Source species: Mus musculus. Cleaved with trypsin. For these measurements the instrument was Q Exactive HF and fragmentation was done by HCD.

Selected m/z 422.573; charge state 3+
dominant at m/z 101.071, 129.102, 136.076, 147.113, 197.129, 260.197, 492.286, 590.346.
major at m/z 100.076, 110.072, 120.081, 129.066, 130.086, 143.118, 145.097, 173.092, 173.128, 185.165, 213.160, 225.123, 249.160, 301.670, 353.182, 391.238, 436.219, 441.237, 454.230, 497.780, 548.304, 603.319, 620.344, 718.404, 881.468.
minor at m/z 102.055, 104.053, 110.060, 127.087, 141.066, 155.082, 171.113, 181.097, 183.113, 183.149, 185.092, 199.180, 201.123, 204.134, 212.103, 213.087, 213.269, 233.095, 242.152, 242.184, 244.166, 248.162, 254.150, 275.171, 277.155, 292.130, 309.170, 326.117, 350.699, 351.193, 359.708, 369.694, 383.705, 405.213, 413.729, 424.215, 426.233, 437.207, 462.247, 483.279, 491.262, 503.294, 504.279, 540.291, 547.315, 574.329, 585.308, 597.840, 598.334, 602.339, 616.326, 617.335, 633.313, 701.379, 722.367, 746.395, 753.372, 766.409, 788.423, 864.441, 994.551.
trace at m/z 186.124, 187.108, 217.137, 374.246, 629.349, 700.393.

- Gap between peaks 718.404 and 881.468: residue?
  A gap of 163.064 fits tyrosine (Y), residue mass 163.063.

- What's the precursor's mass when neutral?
  The value is 1264.697 Da, the product of (m/z − 1.00728) and 3.

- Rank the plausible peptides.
  ATVLYQGMRVK
Confidence: 99%

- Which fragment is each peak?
  y1 147.113; imm. Y 136.076; imm. Q 101.071; y1-H2O 129.102; y5 590.346; y1-NH3 130.086; y7 881.468; y6 718.404; a2 145.097; b2 173.092; y7 2+ 441.237; y8 2+ 497.780; b5 548.304; y6-NH3 701.379; y8 994.551; y6-NH3 2+ 351.193; b3-H2O 254.150; y9 2+ 547.315; b2-H2O 155.082; y6 2+ 359.708; internal VLYQ 504.279; imm. M 104.053; internal LYQ 405.213; y10 2+ 597.840; a3 244.166

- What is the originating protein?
  Beta-2-glycoprotein 1 (Apoh, Q01339), residues 271 to 281; the same sequence is also encoded elsewhere (other genes: 1).

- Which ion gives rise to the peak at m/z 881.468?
  That's y7 at m/z 881.468, in other words the last 7 residues (YQGMRVK), charge 1+.

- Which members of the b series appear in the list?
  b2 and b5.

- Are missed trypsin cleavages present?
  Yes; the enzyme missed 1, after R9.